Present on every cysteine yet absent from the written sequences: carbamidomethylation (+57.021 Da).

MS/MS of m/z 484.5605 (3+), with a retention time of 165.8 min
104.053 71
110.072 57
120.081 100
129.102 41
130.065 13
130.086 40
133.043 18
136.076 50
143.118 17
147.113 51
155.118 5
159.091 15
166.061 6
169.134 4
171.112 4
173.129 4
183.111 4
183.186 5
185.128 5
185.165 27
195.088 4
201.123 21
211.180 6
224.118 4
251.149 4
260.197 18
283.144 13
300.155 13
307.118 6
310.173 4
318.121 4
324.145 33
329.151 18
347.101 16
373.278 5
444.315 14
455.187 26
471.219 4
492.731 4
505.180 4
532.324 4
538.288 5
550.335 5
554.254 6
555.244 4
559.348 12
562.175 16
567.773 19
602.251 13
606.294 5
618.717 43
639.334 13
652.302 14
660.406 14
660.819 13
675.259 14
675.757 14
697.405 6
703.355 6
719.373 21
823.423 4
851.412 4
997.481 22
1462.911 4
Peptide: MWHFMCDALIK
Probability: 0.99
Lower-ranked matches: none in contention
Modifications: only the fixed ones
Molecular formula: C66H98N16O15S3
Calculated monoisotopic mass: 1450.6560 Da
Precursor mass error: +2.5 ppm
Intensity explained: 62%
Cleavages seen: 10 of 10
Protein: Importin-5 (IPO5, O00410)
Protein positions: 745-755
Fragment matches: y1 (147.11) | y2 (260.20) | y3 (373.28) | y4 (444.32) | y5 (559.35) | y6 (719.37) | y8 (997.48) | y9^2 (567.77) | y10^2 (660.82) | b2 (318.12) | b3 (455.19) | b4 (602.25) | y1-H2O (129.10) | y1-NH3 (130.09) | y10-NH3^2 (652.30) | AL internal (185.13) | DAL internal (300.16) | WH internal (324.15) | CDA internal (347.10) | M immonium (104.05) | H immonium (110.07) | F immonium (120.08) | C(cam) immonium (133.04) | W immonium (159.09)

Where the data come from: Species sampled: Homo sapiens. Conditions of this sample: material: peripheral blood mononuclear cell nuclear extract; treatment: none (nuclear proteome); extract: nuclear extract, FASP digest; method: label-free, SAX fractionation; fraction: SAX pH 5. Method used for fragmentation: HCD.